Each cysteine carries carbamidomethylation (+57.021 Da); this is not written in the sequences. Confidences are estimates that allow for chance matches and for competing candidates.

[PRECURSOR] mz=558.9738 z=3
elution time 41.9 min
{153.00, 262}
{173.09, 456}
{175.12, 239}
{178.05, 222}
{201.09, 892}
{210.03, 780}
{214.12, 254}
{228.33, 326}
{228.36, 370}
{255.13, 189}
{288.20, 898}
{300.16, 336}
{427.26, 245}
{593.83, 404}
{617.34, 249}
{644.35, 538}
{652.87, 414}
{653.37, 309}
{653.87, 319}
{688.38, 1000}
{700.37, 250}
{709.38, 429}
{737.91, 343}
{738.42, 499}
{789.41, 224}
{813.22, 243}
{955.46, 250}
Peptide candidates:
1. AEVAAAAAHRLNPDLR - strong, 90%
PTMs: none; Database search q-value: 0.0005; Observed mass: 1673.900 Da; Residues the ladder does not order: A1-E2, A6-D14
Labelled peaks: y1 (175.12) | y2 (288.20) | y11^2+ (617.34) | y12^2+ (652.87) | y13^2+ (688.38) | y14^2+ (737.91) | b2 (201.09) | b3 (300.16) | y12-NH3^2+ (644.35) | a2 (173.09) | internal AAA (214.12) | y14^2+ iso1 (738.42)

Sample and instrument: The sample is from Mus musculus. The study checks by N-glycoproteomics whether knocking out Fut8, the enzyme that adds core fucose, removes core fucosylation from mouse platelet proteins. Platelet lysates from healthy wild-type mice (n = 3) and Fut8 knockout mice (n = 3) were compared. Sample details: material: platelet lysate; extract: HILIC glycopeptide enrichment of tryptic peptides. The enzyme used for digestion was trypsin. Fragmentation: HCD; instrument: Orbitrap Exploris 480.